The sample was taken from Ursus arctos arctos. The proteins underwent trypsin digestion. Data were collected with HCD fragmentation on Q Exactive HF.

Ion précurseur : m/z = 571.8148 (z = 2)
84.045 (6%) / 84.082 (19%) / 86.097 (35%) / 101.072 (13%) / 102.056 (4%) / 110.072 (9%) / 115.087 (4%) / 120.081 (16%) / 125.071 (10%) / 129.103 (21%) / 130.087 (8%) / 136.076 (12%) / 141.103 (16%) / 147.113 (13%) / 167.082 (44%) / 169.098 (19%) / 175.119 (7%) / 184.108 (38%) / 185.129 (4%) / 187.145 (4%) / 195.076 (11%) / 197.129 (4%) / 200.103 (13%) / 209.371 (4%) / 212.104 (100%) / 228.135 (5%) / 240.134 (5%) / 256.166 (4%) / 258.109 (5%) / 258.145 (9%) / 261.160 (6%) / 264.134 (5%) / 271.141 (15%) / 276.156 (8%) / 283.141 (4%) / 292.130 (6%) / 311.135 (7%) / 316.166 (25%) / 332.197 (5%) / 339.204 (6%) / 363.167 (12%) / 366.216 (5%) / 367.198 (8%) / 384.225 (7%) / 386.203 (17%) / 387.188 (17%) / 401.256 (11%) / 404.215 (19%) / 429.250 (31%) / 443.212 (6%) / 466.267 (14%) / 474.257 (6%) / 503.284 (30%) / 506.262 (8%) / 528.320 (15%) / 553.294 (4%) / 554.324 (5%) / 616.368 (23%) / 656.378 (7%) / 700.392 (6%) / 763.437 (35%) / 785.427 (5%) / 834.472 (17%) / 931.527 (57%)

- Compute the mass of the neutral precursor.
  That works out to 1141.615 Da: (m/z − 1.00728) × 2.

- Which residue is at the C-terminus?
  K, lysine.

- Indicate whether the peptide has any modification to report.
  None to report.

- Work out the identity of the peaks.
  147.113 = y1, 276.156 = y2, 404.215 = y3, 503.284 = y4, 616.368 = y5, 763.437 = y6, 834.472 = y7, 931.527 = y8, 466.267 = y8 2+, 212.104 = b2, 129.103 = y1-H2O, 130.087 = y1-NH3, 258.145 = y2-H2O, 386.203 = y3-H2O, 387.188 = y3-NH3, 195.076 = b2-NH3, 292.130 = b3-NH3, 363.167 = b4-NH3, 184.108 = a2, 141.103 = int PA-CO, 169.098 = int PA, 228.135 = int VQ, 258.109 = int QE, 261.160 = int FL, 283.141 = int NPA, 316.166 = int PAF, 332.197 = int AFL, 429.250 = int PAFL, 528.320 = int PAFLV, 656.378 = int PAFLVQ, 84.045 = imm(E-H2O), 84.082 = imm(K-NH3), 86.097 = imm(L/I), 101.072 = imm(Q), 102.056 = imm(E), 120.081 = imm(F)

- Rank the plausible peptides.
  1. PNPAFLVQEK - 0.99

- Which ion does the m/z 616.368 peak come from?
  The ion y5 accounts for m/z 616.368: the last 5 residues (LVQEK), charge 1+.

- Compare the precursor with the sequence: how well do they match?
  The error is +1.7 ppm relative to the theoretical m/z of 571.8139.

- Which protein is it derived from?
  Alpha-2-macroglobulin (A2M, A0A452R4E0, Ursus americanus), residues 838 to 847 (other genes whose proteins hold it: 2).